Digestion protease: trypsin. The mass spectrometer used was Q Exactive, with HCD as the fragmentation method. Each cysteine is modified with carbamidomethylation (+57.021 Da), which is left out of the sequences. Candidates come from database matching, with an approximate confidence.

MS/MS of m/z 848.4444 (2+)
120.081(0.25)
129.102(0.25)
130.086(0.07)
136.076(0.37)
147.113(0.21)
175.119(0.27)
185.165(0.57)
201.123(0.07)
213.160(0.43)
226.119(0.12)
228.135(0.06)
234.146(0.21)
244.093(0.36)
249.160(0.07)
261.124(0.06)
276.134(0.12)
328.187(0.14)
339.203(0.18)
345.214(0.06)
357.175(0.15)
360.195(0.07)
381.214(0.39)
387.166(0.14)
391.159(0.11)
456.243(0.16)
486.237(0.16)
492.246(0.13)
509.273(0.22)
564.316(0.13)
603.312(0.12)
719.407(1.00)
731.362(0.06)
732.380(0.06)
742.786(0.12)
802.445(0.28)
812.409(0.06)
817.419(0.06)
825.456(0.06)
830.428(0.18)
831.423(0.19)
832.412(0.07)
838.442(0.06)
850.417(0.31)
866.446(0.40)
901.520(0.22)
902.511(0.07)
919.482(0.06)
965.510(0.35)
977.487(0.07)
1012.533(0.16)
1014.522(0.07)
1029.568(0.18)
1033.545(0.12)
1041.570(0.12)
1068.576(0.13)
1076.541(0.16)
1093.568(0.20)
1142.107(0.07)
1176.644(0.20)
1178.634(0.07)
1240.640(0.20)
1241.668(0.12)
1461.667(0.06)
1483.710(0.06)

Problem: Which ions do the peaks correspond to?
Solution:
147.113: y1
234.146: y2
381.214: y3
509.273: y4
719.407: y6
866.446: y7
965.510: y8
1093.568: y9
1240.640: y10
1483.710: y12
213.160: b2
328.187: b3
456.243: b4
603.312: b5
731.362: b6
830.428: b7
977.487: b8
129.102: y1-H2O
130.086: y1-NH3
492.246: y4-NH3
1029.568: y9-CH4SO
1076.541: y9-NH3
1176.644: y10-CH4SO
185.165: a2
802.445: a7
228.135: internal QV
244.093: internal DQ
276.134: internal QF
339.203: internal PLQ
357.175: internal LDQ
391.159: internal DQF
486.237: internal M(ox)PLQ
120.081: immonium F

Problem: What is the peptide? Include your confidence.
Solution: VLDQFQVM(ox)PLQFSK
Certainty: 99%
Close rivals: none

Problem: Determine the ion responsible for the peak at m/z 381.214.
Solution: m/z 381.214 is identified as y3, representing the last 3 residues (FSK), charge 1+.